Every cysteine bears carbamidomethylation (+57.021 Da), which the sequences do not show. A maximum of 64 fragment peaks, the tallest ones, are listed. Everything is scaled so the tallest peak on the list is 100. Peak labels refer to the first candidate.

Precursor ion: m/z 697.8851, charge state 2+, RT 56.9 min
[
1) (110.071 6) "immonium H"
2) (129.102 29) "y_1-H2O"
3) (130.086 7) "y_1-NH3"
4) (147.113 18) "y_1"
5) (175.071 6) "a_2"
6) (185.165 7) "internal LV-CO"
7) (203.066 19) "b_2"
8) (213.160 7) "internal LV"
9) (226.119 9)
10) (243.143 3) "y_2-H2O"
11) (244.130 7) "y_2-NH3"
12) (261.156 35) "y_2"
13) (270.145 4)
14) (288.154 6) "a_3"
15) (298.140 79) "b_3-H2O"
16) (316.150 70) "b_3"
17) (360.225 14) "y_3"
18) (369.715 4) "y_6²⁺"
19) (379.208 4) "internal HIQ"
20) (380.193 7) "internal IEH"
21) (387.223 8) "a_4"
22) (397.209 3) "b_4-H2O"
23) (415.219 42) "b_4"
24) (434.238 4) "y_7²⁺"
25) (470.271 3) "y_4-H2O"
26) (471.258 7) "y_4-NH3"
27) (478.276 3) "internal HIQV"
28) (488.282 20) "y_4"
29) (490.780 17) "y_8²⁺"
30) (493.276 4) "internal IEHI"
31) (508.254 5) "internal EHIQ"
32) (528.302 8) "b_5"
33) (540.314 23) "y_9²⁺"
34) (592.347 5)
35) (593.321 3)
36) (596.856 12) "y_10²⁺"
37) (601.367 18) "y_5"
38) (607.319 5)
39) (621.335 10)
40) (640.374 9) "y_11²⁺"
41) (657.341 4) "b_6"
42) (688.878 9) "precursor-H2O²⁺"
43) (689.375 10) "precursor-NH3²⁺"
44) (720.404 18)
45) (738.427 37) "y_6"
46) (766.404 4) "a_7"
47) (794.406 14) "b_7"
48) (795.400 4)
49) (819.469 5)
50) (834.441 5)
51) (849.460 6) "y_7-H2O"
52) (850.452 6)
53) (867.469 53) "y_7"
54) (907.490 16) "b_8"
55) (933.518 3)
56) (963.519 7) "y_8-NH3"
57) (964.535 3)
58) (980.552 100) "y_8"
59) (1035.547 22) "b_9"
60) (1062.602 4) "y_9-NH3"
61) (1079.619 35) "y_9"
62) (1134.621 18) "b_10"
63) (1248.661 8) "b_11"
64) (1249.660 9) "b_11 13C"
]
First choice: DSLVIEHIQVNK 99%
PTMs: none; Theoretical neutral mass: 1393.7565 Da; Error: -0.6 ppm; Intensity explained: 91%; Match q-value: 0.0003; Taxon: Homo sapiens; Neutral mass: 1393.756 Da

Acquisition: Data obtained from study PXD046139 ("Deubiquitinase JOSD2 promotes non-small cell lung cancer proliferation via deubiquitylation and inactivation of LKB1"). Organism: Homo sapiens. Sample details: material: cell lysate affinity pull-down. Digestion protease: trypsin. Spectra were recorded on Q Exactive Plus using HCD fragmentation.